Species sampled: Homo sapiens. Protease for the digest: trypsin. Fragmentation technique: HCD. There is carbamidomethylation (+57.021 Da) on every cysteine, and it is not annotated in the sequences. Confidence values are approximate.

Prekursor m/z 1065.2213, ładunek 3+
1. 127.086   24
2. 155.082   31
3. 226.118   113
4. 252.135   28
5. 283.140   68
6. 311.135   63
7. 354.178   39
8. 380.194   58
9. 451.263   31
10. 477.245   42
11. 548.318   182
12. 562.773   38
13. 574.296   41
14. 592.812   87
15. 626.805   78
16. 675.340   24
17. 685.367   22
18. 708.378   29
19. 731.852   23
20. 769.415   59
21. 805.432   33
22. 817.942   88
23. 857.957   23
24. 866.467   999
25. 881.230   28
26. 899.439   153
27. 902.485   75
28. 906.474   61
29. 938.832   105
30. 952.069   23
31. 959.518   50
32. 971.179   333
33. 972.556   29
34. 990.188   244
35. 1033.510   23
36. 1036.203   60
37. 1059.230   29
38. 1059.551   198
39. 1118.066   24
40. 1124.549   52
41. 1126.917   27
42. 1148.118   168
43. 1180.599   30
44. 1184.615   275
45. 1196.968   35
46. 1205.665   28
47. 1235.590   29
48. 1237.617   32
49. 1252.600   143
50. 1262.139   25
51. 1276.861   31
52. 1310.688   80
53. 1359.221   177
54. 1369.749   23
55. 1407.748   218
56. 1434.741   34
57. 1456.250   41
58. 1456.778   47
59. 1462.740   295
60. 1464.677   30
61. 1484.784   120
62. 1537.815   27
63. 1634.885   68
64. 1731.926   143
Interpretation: PQGPPPPGGNPQQPLPPPAGKPQGPPPPPQGGR [high]
Formula: C144H221N43O40
Calculated mass: 3192.6581 Da
Explained intensity: 85%
Bond coverage: 17 of 32
Source protein: Basic salivary proline-rich protein 3 (PRB3, Q04118)
What each peak is: y18(2+) 866.467 | y30(3+) 971.179 | b15 1462.740 | y12 1184.615 | y31(3+) 990.188 | y29(2+) 1407.748 | p-NH3(3+) 1059.551 | internal PPPAGK 548.318 | y28(2+) 1359.221 | y23(2+) 1148.118 | b10 899.439 | y18 1731.926 | b13 1252.600 | y31(2+) 1484.784 | b2 226.118 | y17(2+) 817.942 | y12(2+) 592.812 | y27(2+) 1310.688 | y9 902.485 | b3 283.140 | y17 1634.885 | y16(2+) 769.415 | b4 380.194 | b12 1124.549 | y10 959.518 | b5 477.245 | y30(2+) 1456.250 | b6 574.296 | internal PQQ 354.178 | a15 1434.741 | y8 805.432 | internal GP 155.082 | internal PPAGK 451.263 | y7 708.378 | b13-NH3 1235.590 | p-H2O(3+) 1059.230 | internal GPP 252.135 | y16 1537.815 | internal GP-CO 127.086 | y18-NH3(2+) 857.957 | y14 1369.749 | y14(2+) 685.367